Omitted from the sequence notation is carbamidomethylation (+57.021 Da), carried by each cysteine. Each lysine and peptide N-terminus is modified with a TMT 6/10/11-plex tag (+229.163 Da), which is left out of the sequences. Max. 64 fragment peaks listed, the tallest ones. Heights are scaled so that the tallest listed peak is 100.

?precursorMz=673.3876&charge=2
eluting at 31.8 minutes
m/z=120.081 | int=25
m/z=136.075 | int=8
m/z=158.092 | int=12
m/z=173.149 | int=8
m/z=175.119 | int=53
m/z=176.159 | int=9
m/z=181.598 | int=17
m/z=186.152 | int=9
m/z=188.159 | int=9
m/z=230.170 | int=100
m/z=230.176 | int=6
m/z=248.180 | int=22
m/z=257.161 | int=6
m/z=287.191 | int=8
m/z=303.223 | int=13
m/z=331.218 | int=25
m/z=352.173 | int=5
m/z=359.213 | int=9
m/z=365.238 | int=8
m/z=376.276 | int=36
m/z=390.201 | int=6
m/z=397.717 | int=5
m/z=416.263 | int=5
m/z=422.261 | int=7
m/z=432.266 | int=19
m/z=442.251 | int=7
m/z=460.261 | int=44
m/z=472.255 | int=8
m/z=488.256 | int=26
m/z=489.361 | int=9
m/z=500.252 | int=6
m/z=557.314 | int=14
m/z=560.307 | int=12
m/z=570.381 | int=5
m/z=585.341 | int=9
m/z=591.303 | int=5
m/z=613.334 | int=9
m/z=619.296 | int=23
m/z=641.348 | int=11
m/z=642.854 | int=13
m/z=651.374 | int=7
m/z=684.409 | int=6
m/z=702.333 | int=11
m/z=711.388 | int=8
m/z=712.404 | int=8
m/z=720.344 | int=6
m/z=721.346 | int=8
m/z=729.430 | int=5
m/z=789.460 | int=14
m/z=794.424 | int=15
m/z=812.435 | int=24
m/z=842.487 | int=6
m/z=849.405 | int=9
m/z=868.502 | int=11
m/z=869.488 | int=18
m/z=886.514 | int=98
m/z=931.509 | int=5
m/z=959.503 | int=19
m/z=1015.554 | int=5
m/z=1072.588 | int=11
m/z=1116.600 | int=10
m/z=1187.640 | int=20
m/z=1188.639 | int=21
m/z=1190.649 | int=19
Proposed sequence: TEPPGTFLVR
Conf.: high
Calculated monoisotopic mass: 1344.7604 Da; Backbone bonds with an ion: 8 of 9; From protein: Ras and Rab interactor 1 (Rin1, P97680); Protein's organism: Rattus norvegicus; Measured neutral mass: 1344.761 Da; Residues whose order the peaks leave open: P4-G5
Marked peaks:
m/z=120.081 | int=25 | ann=immonium F
m/z=136.075 | int=8 | ann=?
m/z=158.092 | int=12 | ann=y(1)-17
m/z=173.149 | int=8 | ann=?
m/z=175.119 | int=53 | ann=y(1)
m/z=176.159 | int=9 | ann=?
m/z=181.598 | int=17 | ann=?
m/z=186.152 | int=9 | ann=?
m/z=188.159 | int=9 | ann=?
m/z=230.170 | int=100 | ann=whole tag
m/z=230.176 | int=6 | ann=?
m/z=248.180 | int=22 | ann=?
m/z=257.161 | int=6 | ann=y(2)-17
m/z=287.191 | int=8 | ann=?
m/z=303.223 | int=13 | ann=a(1)
m/z=331.218 | int=25 | ann=b(1)
m/z=352.173 | int=5 | ann=?
m/z=359.213 | int=9 | ann=?
m/z=365.238 | int=8 | ann=?
m/z=376.276 | int=36 | ann=?
m/z=390.201 | int=6 | ann=?
m/z=397.717 | int=5 | ann=?
m/z=416.263 | int=5 | ann=?
m/z=422.261 | int=7 | ann=?
m/z=432.266 | int=19 | ann=a(2)
m/z=442.251 | int=7 | ann=b(2)-18
m/z=460.261 | int=44 | ann=b(2)
m/z=472.255 | int=8 | ann=?
m/z=488.256 | int=26 | ann=?
m/z=489.361 | int=9 | ann=?
m/z=500.252 | int=6 | ann=int. PPGTF
m/z=557.314 | int=14 | ann=b(3)
m/z=560.307 | int=12 | ann=?
m/z=570.381 | int=5 | ann=?
m/z=585.341 | int=9 | ann=?
m/z=591.303 | int=5 | ann=?
m/z=613.334 | int=9 | ann=int. PPGTFL
m/z=619.296 | int=23 | ann=?
m/z=641.348 | int=11 | ann=?
m/z=642.854 | int=13 | ann=?
m/z=651.374 | int=7 | ann=?
m/z=684.409 | int=6 | ann=?
m/z=702.333 | int=11 | ann=?
m/z=711.388 | int=8 | ann=b(5)
m/z=712.404 | int=8 | ann=?
m/z=720.344 | int=6 | ann=?
m/z=721.346 | int=8 | ann=?
m/z=729.430 | int=5 | ann=?
m/z=789.460 | int=14 | ann=y(7)
m/z=794.424 | int=15 | ann=b(6)-18
m/z=812.435 | int=24 | ann=b(6)
m/z=842.487 | int=6 | ann=?
m/z=849.405 | int=9 | ann=?
m/z=868.502 | int=11 | ann=y(8)-18
m/z=869.488 | int=18 | ann=y(8)-17
m/z=886.514 | int=98 | ann=y(8)
m/z=931.509 | int=5 | ann=a(7)
m/z=959.503 | int=19 | ann=b(7)
m/z=1015.554 | int=5 | ann=y(9)
m/z=1072.588 | int=11 | ann=b(8)
m/z=1116.600 | int=10 | ann=?
m/z=1187.640 | int=20 | ann=?
m/z=1188.639 | int=21 | ann=?
m/z=1190.649 | int=19 | ann=?

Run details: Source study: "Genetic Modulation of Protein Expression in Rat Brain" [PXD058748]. The sample was prepared from Rattus norvegicus. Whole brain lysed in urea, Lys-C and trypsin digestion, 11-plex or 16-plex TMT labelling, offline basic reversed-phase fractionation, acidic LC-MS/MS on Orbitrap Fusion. The sample: material: whole brain. Protease: trypsin. Note that the data were acquired on Orbitrap Fusion with HCD fragmentation.